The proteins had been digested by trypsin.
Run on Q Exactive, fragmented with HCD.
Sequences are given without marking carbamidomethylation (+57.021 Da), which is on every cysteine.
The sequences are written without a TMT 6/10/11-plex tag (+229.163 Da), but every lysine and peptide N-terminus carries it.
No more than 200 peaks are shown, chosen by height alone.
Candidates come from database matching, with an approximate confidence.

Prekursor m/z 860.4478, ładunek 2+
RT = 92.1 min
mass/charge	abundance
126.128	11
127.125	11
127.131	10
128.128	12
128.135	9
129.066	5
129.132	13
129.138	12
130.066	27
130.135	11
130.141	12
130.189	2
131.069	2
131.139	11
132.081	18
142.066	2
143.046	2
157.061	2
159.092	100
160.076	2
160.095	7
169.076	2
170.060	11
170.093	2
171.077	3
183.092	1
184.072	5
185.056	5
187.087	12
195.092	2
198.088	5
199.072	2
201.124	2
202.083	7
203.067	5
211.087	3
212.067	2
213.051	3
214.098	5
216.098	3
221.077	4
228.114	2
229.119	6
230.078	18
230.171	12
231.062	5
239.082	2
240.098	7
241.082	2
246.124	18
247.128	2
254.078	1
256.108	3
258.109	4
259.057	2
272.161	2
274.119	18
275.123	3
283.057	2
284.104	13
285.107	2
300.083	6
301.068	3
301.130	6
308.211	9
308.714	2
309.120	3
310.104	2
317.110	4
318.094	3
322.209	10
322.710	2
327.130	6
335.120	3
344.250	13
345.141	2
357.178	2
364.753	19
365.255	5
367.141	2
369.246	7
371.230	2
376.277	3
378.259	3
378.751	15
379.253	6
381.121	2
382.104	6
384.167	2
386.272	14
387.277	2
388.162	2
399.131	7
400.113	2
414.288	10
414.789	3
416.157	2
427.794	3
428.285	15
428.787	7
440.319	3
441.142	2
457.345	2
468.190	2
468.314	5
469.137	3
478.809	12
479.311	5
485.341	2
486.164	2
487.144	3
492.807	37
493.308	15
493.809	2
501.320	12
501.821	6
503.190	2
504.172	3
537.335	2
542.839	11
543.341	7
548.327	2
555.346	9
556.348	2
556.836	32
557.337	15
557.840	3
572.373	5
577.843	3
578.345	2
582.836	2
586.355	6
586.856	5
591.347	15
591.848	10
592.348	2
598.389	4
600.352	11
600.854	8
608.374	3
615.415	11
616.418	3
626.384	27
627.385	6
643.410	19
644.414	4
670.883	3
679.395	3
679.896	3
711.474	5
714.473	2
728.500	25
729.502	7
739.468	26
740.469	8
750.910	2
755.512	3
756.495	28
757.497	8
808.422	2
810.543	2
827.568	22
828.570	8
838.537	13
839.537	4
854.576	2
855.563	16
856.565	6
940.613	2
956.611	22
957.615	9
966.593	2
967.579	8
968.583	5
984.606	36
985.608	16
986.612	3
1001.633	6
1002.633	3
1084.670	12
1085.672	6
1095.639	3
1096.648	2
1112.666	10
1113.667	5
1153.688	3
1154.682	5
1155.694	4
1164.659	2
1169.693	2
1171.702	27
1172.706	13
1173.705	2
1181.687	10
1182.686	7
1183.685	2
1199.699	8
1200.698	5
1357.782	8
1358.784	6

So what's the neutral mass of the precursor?
1718.881 Da = 2 × (m/z − 1.00728).

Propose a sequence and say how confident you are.
RVSAIVEQSWNDS
Probability correct: 0.99

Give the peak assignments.
159.092 = imm. W, 492.807 = b7²⁺, 984.606 = b7, 556.836 = b8²⁺, 756.495 = b5, 626.384 = b4-NH3, 1171.702 = a9, 739.468 = b5-NH3, 728.500 = a5, 956.611 = a7, 827.568 = a6, 643.410 = b4, 230.078 = ND internal, 274.119 = SW internal, 246.124 = SW-CO internal, 855.563 = b6, 985.608 = b7 M+1, 557.337 = b8²⁺ M+1, 493.308 = b7²⁺ M+1, 591.347 = b9-H2O²⁺, 428.285 = b6²⁺, 386.272 = b1, 1172.706 = a9 M+1, 838.537 = b6-NH3, 129.132 = reporter, 230.171 = tag ion, 128.128 = reporter, 129.138 = reporter, 1084.670 = a8, 130.141 = reporter, 131.139 = reporter, 127.125 = reporter, 615.415 = a4, 600.352 = b9²⁺, 126.128 = reporter, 130.135 = reporter, 1181.687 = b9-H2O, 127.131 = reporter, 591.848 = b9-H2O²⁺ M+1, 1112.666 = b8, 128.135 = reporter, 555.346 = b3-NH3, 957.615 = a7 M+1, 967.579 = b7-NH3, 1199.699 = b9, 757.497 = b5 M+1, 740.469 = b5-NH3 M+1, 600.854 = b9²⁺ M+1, 828.570 = a6 M+1, 202.083 = ND-CO internal, 240.098 = EQ-H2O internal, 160.095 = imm. W M+1, 428.787 = b6²⁺ M+1, 729.502 = a5 M+1, 1182.686 = b9-H2O M+1, 627.385 = b4-NH3 M+1, 327.130 = EQS-H2O internal, 1085.672 = a8 M+1, 856.565 = b6 M+1, 229.119 = VE internal, 301.130 = WN internal, 468.314 = b2-NH3, 1113.667 = b8 M+1, 198.088 = QS-H2O internal, 203.067 = y2-H2O, 968.583 = b7-NH3 M+1, 1200.698 = b9 M+1, 572.373 = b3, 317.110 = y3-H2O, 644.414 = b4 M+1, 221.077 = y2, 258.109 = EQ internal, 839.537 = b6-NH3 M+1, 318.094 = y3-NH3, 216.098 = QS internal, 1095.639 = b8-NH3, 504.172 = y4-NH3, 616.418 = a4 M+1, 335.120 = y3, 256.108 = SW-H2O internal, 986.612 = b7 M+2, 275.123 = SW internal M+1, 557.840 = b8²⁺ M+2, 493.809 = b7²⁺ M+2, 485.341 = b2, 357.178 = VEQ internal, 556.348 = b3-NH3 M+1, 416.157 = WND internal, 1183.685 = b9-H2O M+2, 1173.705 = a9 M+2, 548.327 = b8-NH3²⁺, 201.124 = VE-CO internal, 457.345 = a2, 388.162 = SWN internal, 503.190 = y4-H2O, 1096.648 = b8-NH3 M+1, 592.348 = b9-H2O²⁺ M+2, 247.128 = SW-CO internal M+1, 371.230 = VSAI internal, 345.141 = EQS internal, 966.593 = b7-H2O, 272.161 = SAI internal, 387.277 = b1 M+1

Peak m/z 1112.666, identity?
The identity of the m/z 1112.666 peak is b8: the first 8 residues (RVSAIVEQ), charge 1+.